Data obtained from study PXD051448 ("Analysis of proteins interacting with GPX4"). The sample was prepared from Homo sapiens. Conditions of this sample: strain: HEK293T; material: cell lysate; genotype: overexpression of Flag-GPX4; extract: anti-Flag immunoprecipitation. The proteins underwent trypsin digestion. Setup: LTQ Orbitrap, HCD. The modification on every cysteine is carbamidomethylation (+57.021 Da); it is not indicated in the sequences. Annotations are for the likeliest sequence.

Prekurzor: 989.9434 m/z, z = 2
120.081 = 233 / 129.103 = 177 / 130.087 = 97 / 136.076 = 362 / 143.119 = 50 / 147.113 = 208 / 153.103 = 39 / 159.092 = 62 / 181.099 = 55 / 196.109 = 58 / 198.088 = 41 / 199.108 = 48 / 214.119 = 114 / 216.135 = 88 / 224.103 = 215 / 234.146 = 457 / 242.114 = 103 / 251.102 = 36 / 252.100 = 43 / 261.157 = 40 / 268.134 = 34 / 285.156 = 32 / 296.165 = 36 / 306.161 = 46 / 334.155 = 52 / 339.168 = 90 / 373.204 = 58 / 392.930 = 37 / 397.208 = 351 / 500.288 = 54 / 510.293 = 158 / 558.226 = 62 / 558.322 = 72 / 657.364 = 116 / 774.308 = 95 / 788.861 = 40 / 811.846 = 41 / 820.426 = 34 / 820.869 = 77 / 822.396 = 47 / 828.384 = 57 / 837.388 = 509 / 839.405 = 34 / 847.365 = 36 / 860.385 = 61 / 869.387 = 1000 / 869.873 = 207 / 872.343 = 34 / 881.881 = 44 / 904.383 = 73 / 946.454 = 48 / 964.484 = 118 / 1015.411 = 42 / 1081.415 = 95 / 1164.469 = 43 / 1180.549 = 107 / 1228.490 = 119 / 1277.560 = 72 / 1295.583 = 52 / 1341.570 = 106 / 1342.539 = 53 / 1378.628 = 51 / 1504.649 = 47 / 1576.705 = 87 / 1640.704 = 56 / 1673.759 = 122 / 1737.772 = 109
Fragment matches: 147.113 = y1 +K, 234.146 = y2 +S, 397.208 = y3 +Y, 510.293 = y4 +L, 657.364 = y5 +F, 820.426 = y6 +Y, 964.484 = y8 +GS, 1180.549 = y10 +TD, 1295.583 = y11 +D, 1640.704 = y14 +PTM(+15.99), 820.869 = y14²⁺, 1737.772 = y15 +P, 869.387 = y15²⁺, 242.114 = b2 +(+26.02)-NT, 339.168 = b3 +P, 1015.411 = b9, 129.103 = y1-H2O, 130.087 = y1-NH3, 216.135 = y2-H2O, 1277.560 = y11-H2O, 1378.628 = y12-CH4SO, 788.861 = y14-CH4SO²⁺, 837.388 = y15-CH4SO²⁺, 860.385 = y15-H2O²⁺, 224.103 = b2-H2O, 214.119 = a2, 181.099 = int. TP-H2O, 199.108 = int. TP, 251.102 = int. SY, 558.226 = int. PPTM(+15.99)D, 120.081 = imm(F), 136.076 = imm(Y)
Top candidate: (+26.02)-NTPPTM(+15.99)DTDGSYFLYSK (prob. 80%); or other (prob. 20%)